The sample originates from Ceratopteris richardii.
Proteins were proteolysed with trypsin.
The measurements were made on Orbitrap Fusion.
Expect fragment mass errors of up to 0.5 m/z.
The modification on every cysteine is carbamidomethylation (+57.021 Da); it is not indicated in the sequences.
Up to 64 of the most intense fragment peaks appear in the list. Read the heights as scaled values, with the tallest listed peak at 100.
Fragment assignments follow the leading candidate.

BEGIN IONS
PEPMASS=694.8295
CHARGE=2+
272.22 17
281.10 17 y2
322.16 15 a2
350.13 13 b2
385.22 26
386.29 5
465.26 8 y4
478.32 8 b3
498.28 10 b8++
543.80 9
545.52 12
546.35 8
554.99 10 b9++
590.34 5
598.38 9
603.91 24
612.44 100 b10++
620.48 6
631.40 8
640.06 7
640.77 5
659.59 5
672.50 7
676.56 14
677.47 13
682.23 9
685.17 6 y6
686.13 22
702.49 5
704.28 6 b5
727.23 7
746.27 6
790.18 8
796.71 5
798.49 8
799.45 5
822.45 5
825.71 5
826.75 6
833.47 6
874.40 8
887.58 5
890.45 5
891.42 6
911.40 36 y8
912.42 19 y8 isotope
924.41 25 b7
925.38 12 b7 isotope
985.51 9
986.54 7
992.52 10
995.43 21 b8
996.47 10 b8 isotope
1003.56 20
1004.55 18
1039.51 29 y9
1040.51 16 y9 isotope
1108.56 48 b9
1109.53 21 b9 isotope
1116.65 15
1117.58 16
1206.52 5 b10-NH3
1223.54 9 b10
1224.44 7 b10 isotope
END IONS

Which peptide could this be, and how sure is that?
WYKPEGYALDF
Confidence in the match: 0.99
Other candidates: none

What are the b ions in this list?
b2, b3, b5, b7, b8, b9 and b10.

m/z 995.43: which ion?
The signal at m/z 995.43 corresponds to b8, namely the first 8 residues (WYKPEGYA), charge 1+.